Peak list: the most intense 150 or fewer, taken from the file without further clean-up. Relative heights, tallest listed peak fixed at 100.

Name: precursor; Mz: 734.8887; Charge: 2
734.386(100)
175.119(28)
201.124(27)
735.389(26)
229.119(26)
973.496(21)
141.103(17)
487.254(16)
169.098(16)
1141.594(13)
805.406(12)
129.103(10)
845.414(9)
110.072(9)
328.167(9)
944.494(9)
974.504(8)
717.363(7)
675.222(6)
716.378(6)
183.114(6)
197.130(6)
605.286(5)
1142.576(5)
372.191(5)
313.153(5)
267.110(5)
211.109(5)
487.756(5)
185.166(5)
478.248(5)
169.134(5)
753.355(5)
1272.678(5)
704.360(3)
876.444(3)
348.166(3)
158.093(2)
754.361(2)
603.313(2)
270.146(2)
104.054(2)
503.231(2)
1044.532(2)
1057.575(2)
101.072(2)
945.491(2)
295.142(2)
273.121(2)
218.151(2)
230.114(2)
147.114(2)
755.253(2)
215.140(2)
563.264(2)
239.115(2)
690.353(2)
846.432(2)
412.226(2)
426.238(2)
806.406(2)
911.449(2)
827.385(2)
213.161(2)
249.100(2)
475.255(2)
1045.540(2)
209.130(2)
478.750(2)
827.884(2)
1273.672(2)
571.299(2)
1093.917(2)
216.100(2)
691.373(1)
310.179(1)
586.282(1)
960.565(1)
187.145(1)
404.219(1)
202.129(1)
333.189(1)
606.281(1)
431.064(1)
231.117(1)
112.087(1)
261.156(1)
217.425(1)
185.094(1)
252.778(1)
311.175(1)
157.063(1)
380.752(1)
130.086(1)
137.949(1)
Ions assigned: [(147.114, "y1 +K"), (218.151, "y2 +A"), (404.219, "y4 +GE"), (475.255, "y5 +A"), (603.313, "y6 +Q"), (704.360, "y7 +T"), (805.406, "y8 +T"), (876.444, "y9 +A"), (973.496, "y10 +P"), (487.254, "y10++"), (1044.532, "y11 +A"), (1141.594, "y12 +P"), (571.299, "y12++"), (229.119, "b2 +EV"), (129.103, "y1-H2O"), (130.086, "y1-NH3"), (586.282, "y6-NH3"), (478.248, "y10-H2O++"), (211.109, "b2-H2O"), (310.179, "b3-H2O"), (201.124, "a2"), (270.146, "internal PAT"), (101.072, "Q immonium"), (202.129, "a2 13C"), (478.750, "y10-H2O++ 13C"), (487.756, "y10++ 13C"), (806.406, "y8 13C"), (974.504, "y10 13C"), (1045.540, "y11 13C")]
Putative IDs: {"EVVPAPATTQAGEAK": 0.99}
Monoisotopic mass: 1467.7569 Da | Intensity explained: 33% | Bonds covered: 12 of 14 | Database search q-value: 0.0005 | From protein: PWWP domain-containing protein (crf4-3, Q7SH45) | Residues: 24-38 | Taxon: Neurospora crassa

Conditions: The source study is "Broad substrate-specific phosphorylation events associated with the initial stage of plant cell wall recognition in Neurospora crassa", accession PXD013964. Species: Neurospora crassa. The sample: strain: FGSC 2489; genotype: wild type; medium: Vogel's salts, pre-grown on 2% sucrose; treatment: D-xylose; dose: 2 mM; time: 2 minute. Digestion protease: trypsin. Instrument = Q Exactive.